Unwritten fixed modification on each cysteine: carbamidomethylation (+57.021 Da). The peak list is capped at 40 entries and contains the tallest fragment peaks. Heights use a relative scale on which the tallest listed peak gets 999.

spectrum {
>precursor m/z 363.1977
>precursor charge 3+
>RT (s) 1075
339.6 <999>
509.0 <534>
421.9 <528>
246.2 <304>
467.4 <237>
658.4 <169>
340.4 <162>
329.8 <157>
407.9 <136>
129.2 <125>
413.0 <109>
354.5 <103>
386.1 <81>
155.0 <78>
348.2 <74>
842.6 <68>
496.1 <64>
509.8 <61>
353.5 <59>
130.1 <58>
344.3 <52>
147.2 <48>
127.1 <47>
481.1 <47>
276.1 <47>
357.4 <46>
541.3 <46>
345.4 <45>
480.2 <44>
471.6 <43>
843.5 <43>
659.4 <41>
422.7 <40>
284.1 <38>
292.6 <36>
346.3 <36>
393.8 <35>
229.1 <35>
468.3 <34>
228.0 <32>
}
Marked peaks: 147.2 -> y1+ +K | 246.2 -> y2+ +V | 658.4 -> y6+ | 329.8 -> y6++ | 393.8 -> y7++ +K | 467.4 -> y8++ +F | 155.0 -> b2+ +[+26.0157]-AG | 292.6 -> b6++ | 842.6 -> b8+ +EE | 421.9 -> b8++ | 129.2 -> y1-H2O+ | 413.0 -> b8-H2O++ | 127.1 -> a2+ | 659.4 -> y6+ iso1 | 843.5 -> b8+ iso1
Proposed peptides:
#1 [+26.0157]-AGFKPGEEVK, 75%

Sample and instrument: The analysed material came from Bacillus subtilis subsp. subtilis str. 168. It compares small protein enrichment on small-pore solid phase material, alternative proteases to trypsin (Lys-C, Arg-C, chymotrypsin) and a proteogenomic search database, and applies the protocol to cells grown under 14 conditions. Sample conditions: strain: 168 trp+; material: cells (intracellular proteins); extract: Lys-C digest; method: LTQ Orbitrap Elite, CID. Digestion of the proteins employed trypsin. Precursor fragmentation: CID. The fragment scans are low resolution (about ±0.5 m/z).